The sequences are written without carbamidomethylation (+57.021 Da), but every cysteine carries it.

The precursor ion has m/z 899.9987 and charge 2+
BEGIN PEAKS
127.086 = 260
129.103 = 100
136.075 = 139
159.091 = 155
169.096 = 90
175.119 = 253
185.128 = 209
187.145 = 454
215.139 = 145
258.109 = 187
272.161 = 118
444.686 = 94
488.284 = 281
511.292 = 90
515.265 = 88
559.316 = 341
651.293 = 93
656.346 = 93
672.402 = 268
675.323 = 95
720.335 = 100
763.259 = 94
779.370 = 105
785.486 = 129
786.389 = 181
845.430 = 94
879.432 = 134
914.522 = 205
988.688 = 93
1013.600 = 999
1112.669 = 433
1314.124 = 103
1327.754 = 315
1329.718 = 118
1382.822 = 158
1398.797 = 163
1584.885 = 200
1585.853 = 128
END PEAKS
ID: TLGEASQVVELLAGNGLK
How sure: firm
Alternative assignments: none
Modifications: none | Chemical formula: C78H135N21O27 | Calculated monoisotopic mass: 1797.9836 Da | Mass error: -0.4 ppm | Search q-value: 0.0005 | Neutral mass: 1797.983 Da
Labelled peaks:
- y5, 488.284
- y6, 559.316
- y7, 672.402
- y8, 785.486
- y9, 914.522
- y10, 1013.600
- y11, 1112.669
- y13, 1327.754
- y14, 1398.797
- y16, 1584.885
- b2, 215.139
- b3, 272.161
- b8, 786.389
- y1-H2O, 129.103
- a2, 187.145
- int LA, 185.128
- int GEA, 258.109

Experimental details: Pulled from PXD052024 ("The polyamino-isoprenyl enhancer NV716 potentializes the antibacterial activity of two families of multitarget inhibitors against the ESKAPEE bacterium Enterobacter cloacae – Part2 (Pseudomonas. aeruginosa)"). The biological material was derived from Pseudomonas aeruginosa BWHPSA046. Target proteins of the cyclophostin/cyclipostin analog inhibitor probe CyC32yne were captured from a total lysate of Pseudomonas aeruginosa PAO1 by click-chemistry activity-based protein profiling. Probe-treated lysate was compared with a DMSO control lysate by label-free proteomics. Sample conditions: strain: PAO1; material: total cell lysate; extract: streptavidin enrichment of desthiobiotin-clicked proteins. The protease here was trypsin. The data come from Q Exactive Plus. The software merged each recognised isotope cluster into one peak at charge 1.